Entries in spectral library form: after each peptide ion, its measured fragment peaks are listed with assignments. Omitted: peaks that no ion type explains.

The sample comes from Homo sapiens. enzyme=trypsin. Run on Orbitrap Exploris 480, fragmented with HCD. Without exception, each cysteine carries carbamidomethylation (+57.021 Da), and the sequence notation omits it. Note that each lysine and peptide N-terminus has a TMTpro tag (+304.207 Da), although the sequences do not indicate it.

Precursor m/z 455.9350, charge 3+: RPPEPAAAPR
112.087 16 R-NH3 immonium
158.092 13 y(1)-NH3
175.119 43 y(1)
240.134 8 int(PAA)
255.145 42 y(2)-NH3
271.174 20 b(2)-NH3 2+
272.172 10 y(2)
291.671 10 y(6) 2+
305.214 17 whole tag
311.172 7 int(PAAA)
324.155 10 int(PPE)
392.735 17 b(4) 2+
414.245 10 y(4)
453.245 31 y(9) 2+
485.282 16 y(5)
512.298 25 b(7) 2+
547.817 22 b(8) 2+
582.335 87 y(6)
808.430 17 y(8)
905.482 100 y(9)
Certainty: firm

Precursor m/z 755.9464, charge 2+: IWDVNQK
159.092 23 W immonium
305.214 100 whole tag
390.303 29 a(1)
418.298 57 b(1)
451.319 60 y(1)
693.419 24 y(3)
719.404 45 b(3)
792.489 21 y(4)
818.469 15 b(4)
932.515 14 b(5)
1093.593 24 y(6)
Certainty: firm

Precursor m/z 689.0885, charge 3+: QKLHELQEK
305.214 53 whole tag
433.291 21 b(2) 2+
451.319 53 y(1)
489.833 38 b(3) 2+
558.362 48 b(4) 2+
580.362 44 y(2)
622.883 100 b(5) 2+
679.425 55 b(6) 2+
683.082 19 precursor-H2O 3+
691.393 21 y(3)-NH3
708.418 47 y(3)
743.455 20 b(7) 2+
807.975 33 b(8) 2+
821.501 74 y(4)
865.573 20 b(2)
950.538 33 y(5)
978.655 27 b(3)
1087.606 51 y(6)
1200.698 23 y(7)
Certainty: firm